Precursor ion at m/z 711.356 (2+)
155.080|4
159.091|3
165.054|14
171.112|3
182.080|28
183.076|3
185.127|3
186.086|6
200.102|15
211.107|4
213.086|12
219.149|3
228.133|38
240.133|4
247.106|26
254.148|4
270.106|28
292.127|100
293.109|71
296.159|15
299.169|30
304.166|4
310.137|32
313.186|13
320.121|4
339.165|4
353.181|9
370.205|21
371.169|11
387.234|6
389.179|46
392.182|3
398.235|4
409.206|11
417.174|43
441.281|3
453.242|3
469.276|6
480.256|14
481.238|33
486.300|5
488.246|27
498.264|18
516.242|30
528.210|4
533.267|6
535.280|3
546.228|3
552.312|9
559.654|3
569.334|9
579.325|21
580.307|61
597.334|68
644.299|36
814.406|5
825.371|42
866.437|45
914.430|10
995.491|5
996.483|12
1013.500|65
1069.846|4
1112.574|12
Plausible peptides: {"QALGQVPDGFVQY": 0.99}
Share of listed intensity explained: 81%
Protein match: Serine/threonine-protein kinase/endoribonuclease IRE2 (ERN2, Q76MJ5)
Organism: Homo sapiens
Peptide ends: one end was not made by the enzyme
Peak annotations: 171.112 = LG internal, 182.080 = y_1, 183.076 = b_2-NH3, 185.127 = AL internal, 186.086 = GQ internal, 200.102 = b_2, 213.086 = PD internal, 228.133 = QV internal, 270.106 = PDG internal, 292.127 = y_2-H2O, 293.109 = y_2-NH3, 296.159 = b_3-NH3, 299.169 = LGQ internal, 304.166 = GFV internal, 310.137 = y_2, 313.186 = b_3, 320.121 = DGF internal, 353.181 = b_4-NH3, 370.205 = b_4, 392.182 = y_3-NH3, 398.235 = LGQV internal, 409.206 = y_3, 417.174 = PDGF internal, 480.256 = b_5-H2O, 481.238 = b_5-NH3, 498.264 = b_5, 516.242 = PDGFV internal, 569.334 = a_6, 579.325 = b_6-H2O, 580.307 = b_6-NH3, 597.334 = b_6, 644.299 = PDGFVQ internal, 825.371 = y_7, 866.437 = b_9, 995.491 = b_10-H2O, 996.483 = b_10-NH3, 1013.500 = b_10, 1112.574 = b_11

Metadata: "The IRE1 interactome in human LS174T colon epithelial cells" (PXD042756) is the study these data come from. Sample: Homo sapiens. Conditions of this sample: strain: LS174T; material: colon epithelial cell line. The protein sample was treated with trypsin for digestion. Instrument for these spectra: Q Exactive. Note that fragments of known charge are reported as if singly charged.